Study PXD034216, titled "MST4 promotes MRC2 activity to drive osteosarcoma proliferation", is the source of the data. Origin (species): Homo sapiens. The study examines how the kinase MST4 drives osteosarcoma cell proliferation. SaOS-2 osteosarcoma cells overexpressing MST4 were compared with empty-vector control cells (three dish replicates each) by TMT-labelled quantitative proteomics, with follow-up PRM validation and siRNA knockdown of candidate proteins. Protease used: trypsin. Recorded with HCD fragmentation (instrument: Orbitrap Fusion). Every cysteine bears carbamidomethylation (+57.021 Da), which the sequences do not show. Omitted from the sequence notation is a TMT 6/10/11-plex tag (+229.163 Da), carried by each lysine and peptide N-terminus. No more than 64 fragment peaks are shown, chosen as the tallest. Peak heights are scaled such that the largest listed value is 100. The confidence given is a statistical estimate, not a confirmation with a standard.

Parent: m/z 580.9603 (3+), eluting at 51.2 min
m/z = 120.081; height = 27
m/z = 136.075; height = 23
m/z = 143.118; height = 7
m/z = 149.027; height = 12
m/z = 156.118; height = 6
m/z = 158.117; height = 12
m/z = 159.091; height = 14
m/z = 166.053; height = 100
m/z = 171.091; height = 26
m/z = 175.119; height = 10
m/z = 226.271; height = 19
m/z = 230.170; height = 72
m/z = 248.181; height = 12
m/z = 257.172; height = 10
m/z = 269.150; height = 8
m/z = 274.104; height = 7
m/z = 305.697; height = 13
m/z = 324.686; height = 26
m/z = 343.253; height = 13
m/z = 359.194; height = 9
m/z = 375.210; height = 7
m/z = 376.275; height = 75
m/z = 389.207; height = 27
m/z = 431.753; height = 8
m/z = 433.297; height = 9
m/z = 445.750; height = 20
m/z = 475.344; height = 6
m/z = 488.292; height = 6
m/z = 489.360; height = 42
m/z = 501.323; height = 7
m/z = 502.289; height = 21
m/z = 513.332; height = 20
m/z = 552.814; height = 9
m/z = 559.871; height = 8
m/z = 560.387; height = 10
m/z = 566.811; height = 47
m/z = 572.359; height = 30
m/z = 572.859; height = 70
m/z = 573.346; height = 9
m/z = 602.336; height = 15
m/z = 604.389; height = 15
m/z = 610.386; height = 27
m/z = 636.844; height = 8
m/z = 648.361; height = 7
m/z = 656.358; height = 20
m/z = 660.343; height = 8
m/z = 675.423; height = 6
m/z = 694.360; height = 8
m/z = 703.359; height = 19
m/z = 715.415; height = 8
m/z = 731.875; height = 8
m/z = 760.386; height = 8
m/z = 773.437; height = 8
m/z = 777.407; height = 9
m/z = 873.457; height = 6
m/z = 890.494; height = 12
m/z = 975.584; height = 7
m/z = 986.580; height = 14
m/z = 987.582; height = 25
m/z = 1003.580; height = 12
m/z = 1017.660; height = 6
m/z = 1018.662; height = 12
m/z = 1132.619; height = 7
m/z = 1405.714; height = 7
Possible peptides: {"RFDEILEASDGIM(ox)": 0.99}
Mods: oxidation on M13
Molecular formula: C72[13C]4H122N17[15N]O26S
Monoisotopic mass: 1739.8603 Da
Bond coverage: 9 of 12
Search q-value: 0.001
Peak annotations: 166.053 (y1) | 648.361 (b3) | 324.686 (b3²⁺) | 777.407 (b4) | 389.207 (b4²⁺) | 890.494 (b5) | 445.750 (b5²⁺) | 1003.580 (b6) | 502.289 (b6²⁺) | 1132.619 (b7) | 566.811 (b7²⁺) | 602.336 (b8²⁺) | 1405.714 (b10) | 703.359 (b10²⁺) | 731.875 (b11²⁺) | 760.386 (b4-NH3) | 873.457 (b5-NH3) | 636.844 (b9-H2O²⁺) | 694.360 (b10-H2O²⁺) | 975.584 (a6) | 274.104 (internal ASD) | 120.081 (immonium F) | 230.170 (whole tag)